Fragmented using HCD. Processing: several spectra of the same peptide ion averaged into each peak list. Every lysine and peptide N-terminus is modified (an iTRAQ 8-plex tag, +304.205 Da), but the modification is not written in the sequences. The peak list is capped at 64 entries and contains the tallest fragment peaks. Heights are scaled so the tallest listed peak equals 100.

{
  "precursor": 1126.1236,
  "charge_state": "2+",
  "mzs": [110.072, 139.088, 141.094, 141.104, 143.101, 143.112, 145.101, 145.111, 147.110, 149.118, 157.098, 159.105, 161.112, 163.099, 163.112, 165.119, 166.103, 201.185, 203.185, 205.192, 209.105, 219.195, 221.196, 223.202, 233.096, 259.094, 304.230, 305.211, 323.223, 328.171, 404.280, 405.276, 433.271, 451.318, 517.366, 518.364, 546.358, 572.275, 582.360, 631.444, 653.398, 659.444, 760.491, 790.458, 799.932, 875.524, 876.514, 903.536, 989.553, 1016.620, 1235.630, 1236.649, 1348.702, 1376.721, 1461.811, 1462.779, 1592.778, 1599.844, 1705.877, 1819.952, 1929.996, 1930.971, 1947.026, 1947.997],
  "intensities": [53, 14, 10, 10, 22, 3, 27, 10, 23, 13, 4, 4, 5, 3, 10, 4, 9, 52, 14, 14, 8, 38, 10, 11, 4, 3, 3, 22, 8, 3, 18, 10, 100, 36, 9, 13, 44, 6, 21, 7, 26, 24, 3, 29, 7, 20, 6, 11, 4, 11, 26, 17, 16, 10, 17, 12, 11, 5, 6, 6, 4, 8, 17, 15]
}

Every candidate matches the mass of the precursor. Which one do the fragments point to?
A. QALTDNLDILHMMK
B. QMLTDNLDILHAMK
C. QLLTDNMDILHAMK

Best fit: C

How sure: secure, 99%
Annotated peaks: 110.07 immonium H; 209.11 int(HA); 305.21 intact tag; 405.28 a1; 433.27 b1; 451.32 y1; 518.36 a2; 546.36 b2; 582.36 y2; 631.44 a3; 653.40 y3; 659.44 b3; 760.49 b4; 790.46 y4; 799.93 b11^2; 875.52 b5; 876.51 b5 isotope; 903.54 y5; 989.55 b6; 1016.62 y6; 1235.63 b8; 1236.65 b8 isotope; 1348.70 b9; 1376.72 y9; 1461.81 b10; 1592.78 y11; 1705.88 y12